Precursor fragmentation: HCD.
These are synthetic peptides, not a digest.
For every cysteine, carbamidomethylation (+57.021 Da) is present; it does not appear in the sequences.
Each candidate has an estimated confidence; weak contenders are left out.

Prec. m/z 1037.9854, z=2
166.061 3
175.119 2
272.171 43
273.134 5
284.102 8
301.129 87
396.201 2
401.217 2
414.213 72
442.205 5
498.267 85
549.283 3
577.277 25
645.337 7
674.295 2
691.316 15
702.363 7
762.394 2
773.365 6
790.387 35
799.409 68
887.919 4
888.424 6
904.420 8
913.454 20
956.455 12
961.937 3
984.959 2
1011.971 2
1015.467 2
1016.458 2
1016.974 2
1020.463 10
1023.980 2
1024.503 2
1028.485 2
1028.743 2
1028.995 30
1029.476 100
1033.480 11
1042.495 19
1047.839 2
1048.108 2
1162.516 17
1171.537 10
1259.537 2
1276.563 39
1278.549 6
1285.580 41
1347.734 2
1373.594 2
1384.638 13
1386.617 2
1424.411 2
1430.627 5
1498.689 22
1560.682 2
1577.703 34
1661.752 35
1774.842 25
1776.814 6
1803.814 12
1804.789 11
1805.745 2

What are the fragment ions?
  175.119 y1
  272.171 y2
  401.217 y3
  498.267 y4
  645.337 y5
  702.363 y6
  799.409 y7
  913.454 y8
  1042.495 y9
  1171.537 y10
  1285.580 y11
  1384.638 y12
  1498.689 y13
  1661.752 y14
  1774.842 y15
  887.919 y15^2+
  956.455 y16^2+
  301.129 b2
  414.213 b3
  577.277 b4
  691.316 b5
  790.387 b6
  904.420 b7
  1033.480 b8
  1162.516 b9
  1276.563 b10
  1430.627 b12
  1577.703 b13
  1803.814 b15
  396.201 b3-H2O
  674.295 b5-NH3
  773.365 b6-NH3
  1015.467 b8-H2O
  1016.458 b8-NH3
  1259.537 b10-NH3
  1560.682 b13-NH3
  273.134 a2
  549.283 a4
  762.394 a6
  1029.476 precursor-NH3^2+
  888.424 y15^2+ 13C

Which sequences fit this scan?
YHIYNVNEENPGFPEPR, probability 0.99